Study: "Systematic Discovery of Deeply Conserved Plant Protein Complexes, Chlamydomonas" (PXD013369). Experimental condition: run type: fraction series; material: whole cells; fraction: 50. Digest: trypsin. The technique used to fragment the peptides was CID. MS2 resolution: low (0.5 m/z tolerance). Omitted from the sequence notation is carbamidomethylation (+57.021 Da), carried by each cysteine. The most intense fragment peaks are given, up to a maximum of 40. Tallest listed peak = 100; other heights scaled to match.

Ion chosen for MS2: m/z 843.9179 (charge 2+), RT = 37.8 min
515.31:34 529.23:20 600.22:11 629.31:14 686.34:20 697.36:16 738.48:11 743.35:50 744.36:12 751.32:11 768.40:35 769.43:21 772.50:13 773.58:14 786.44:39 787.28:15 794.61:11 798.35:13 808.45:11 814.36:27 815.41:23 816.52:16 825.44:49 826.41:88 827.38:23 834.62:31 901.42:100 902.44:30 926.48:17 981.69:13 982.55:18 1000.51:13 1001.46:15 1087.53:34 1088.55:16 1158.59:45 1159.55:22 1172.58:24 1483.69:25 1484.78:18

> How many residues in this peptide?
18 residues.

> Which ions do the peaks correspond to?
[(515.31, "y5"), (629.31, "y6 +N"), (686.34, "y7 +G"), (743.35, "y8 +G"), (814.36, "y9 +A"), (901.42, "y10 +S"), (1000.51, "y11 +V"), (1087.53, "y12 +S"), (1158.59, "y13 +A"), (529.23, "b5"), (600.22, "b6 +A"), (1001.46, "b11"), (1172.58, "b13 +GN"), (1483.69, "b16 +PDV"), (982.55, "y11-H2O"), (768.40, "b8-H2O"), (926.48, "b10-H2O"), (786.44, "b8 or y17++"), (834.62, "p-H2O++"), (744.36, "y8 isotope"), (902.44, "y10 isotope"), (1088.55, "y12 isotope"), (1159.55, "y13 isotope"), (1484.78, "b16 isotope")]

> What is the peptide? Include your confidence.
DLSNVASVSAGGNPDVGK, probability 0.99

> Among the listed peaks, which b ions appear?
b5, b6, b11, b13 and b16.

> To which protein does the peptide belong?
Uncharacterized protein (CHLRE_07g339150v5, A8ITH8), residues 174 to 191.

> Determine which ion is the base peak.
The peak at m/z 901.42 is y10: the last 10 residues (SAGGNPDVGK), charge 1+.